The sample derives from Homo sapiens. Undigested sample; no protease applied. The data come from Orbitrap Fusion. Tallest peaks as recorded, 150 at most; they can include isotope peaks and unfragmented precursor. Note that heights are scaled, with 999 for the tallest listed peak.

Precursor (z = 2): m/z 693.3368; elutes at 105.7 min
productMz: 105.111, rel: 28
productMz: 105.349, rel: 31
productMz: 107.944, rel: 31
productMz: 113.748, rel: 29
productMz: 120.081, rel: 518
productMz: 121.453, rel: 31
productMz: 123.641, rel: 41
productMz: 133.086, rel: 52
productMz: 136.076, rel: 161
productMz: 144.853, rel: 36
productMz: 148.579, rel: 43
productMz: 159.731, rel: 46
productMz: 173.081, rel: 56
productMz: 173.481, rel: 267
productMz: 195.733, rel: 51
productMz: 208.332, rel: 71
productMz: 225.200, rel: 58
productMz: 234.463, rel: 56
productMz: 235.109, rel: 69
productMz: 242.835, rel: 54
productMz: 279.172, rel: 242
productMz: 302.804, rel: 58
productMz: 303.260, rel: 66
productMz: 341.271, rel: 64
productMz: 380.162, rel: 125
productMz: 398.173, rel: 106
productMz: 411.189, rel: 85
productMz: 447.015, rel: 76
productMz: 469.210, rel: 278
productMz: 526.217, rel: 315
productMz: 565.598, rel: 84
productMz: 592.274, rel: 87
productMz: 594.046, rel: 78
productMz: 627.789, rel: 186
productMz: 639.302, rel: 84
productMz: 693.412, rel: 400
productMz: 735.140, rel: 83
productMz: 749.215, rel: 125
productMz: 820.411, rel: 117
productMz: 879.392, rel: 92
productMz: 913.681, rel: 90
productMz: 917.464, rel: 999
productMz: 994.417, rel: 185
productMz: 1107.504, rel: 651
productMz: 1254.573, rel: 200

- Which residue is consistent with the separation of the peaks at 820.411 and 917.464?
  The spacing comes out at 97.053. That corresponds to proline (P), residue mass 97.053.

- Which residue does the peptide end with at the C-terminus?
  Leucine or isoleucine (L/I)

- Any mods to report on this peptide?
  No, nothing to report.

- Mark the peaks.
  279.17 [y2 +FL]; 820.41 [y7]; 917.46 [y8 +P]; 235.11 [b2 +FS]; 398.17 [b3 +Y]; 469.21 [b4 +A]; 879.39 [b8]; 994.42 [b9 +D]; 1107.50 [b10 +L]; 1254.57 [b11 +F]; 380.16 [b3-H2O]; 411.19 [PPSE internal]; 526.22 [PPSED internal]; 639.30 [PPSEDL internal]; 120.08 [Imm-F]; 136.08 [Imm-Y]

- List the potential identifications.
  FSYAPPSEDLFL (confidence 99%)

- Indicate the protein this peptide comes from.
  Serine/threonine-protein kinase Sgk3 (SGK3, Q96BR1), residues 485 to 496.

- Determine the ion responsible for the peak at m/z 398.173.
  That's b3 at m/z 398.173, in other words the first 3 residues (FSY), charge 1+.

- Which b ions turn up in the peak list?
  b2, b3, b4, b8, b9, b10 and b11.

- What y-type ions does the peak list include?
  y2, y7 and y8.